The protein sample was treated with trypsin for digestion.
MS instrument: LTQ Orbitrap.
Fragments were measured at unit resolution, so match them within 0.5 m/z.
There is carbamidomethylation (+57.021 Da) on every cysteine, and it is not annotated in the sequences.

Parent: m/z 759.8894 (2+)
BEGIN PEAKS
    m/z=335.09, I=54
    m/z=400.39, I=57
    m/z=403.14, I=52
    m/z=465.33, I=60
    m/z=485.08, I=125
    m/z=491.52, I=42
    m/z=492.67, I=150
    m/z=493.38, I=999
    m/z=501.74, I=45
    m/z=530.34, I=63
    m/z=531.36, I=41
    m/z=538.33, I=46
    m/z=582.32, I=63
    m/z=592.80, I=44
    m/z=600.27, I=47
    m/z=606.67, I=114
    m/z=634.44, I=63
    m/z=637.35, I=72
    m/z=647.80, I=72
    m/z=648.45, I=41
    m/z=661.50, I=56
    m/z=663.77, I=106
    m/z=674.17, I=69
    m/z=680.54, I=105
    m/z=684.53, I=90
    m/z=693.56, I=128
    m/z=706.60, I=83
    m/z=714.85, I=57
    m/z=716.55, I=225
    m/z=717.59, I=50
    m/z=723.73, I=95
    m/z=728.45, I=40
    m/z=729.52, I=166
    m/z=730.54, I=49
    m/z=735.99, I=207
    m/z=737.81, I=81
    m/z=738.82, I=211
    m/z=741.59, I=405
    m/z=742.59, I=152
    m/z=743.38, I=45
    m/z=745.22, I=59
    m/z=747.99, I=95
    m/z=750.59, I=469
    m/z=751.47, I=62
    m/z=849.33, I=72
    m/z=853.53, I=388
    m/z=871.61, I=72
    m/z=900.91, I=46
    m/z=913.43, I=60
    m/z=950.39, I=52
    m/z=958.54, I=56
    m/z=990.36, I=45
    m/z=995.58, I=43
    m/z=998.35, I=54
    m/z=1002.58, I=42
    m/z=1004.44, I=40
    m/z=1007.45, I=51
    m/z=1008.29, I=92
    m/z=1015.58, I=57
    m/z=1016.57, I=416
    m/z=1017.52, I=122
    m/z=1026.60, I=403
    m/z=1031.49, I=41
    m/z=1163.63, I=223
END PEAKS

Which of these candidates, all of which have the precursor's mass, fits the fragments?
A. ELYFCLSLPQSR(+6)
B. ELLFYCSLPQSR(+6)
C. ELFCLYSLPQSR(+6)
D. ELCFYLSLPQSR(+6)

The answer is B. A count of matched b and y ions gives 5 for A, 9 for B, 7 for C and 7 for D.

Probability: 99%
Marked peaks: 493.38 = y(4) | 693.56 = y(6) | 853.53 = y(7) | 1016.57 = y(8) | 1163.63 = y(9) | 913.43 = b(7) | 1026.60 = b(8) | 648.45 = b(5)-H2O | 750.59 = prec-H2O^2 | 1017.52 = y(8) iso1